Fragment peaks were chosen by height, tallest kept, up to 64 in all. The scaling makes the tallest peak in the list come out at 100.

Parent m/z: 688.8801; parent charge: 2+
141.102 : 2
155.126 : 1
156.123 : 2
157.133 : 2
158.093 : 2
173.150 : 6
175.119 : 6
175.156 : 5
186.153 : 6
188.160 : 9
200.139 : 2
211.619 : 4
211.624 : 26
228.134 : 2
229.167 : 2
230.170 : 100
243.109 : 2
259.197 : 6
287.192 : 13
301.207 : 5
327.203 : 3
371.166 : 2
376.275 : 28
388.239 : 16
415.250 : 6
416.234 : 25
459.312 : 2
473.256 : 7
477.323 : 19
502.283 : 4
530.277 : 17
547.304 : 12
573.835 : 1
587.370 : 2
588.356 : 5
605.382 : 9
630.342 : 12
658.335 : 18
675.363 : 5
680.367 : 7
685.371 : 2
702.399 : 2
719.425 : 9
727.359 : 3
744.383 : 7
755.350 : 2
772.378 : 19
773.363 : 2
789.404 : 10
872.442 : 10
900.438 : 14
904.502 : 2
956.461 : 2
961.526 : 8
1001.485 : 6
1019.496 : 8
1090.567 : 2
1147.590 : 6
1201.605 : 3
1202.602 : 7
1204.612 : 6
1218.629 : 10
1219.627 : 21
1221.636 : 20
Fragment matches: 230.170 (tag ion), 243.109 (int. QN), 259.197 (a1), 287.192 (b1), 371.166 (int. QNQ), 376.275 (y1), 388.239 (a2), 416.234 (b2), 459.312 (y2-H2O), 473.256 (b3), 477.323 (y2), 502.283 (a4), 530.277 (b4), 587.370 (y3-H2O), 588.356 (y3-NH3), 605.382 (y3), 630.342 (a5), 658.335 (b5), 680.367 (precursor-NH3++), 702.399 (y4-NH3), 719.425 (y4), 744.383 (a6), 755.350 (b6-NH3), 772.378 (b6), 872.442 (a7), 900.438 (b7), 904.502 (y6), 961.526 (y7), 1001.485 (b8), 1090.567 (y8)
Best hit: (tmt)-GEGGQNQTK(tmt)
P(correct): 0.99
Modifications: a TMT 6/10/11-plex tag on the N-terminus and a TMT 6/10/11-plex tag on K9
Monoisotopic mass: 1375.7461 Da
Matched intensity: 64%
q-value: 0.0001
Observed mass: 1375.746 Da

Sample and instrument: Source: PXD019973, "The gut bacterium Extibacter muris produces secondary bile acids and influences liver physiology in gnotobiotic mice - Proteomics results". The sample under study is from Mus musculus. Recorded for this sample: material: liver. enzyme=trypsin. The mass spectrometer used for acquisition was Q Exactive HF.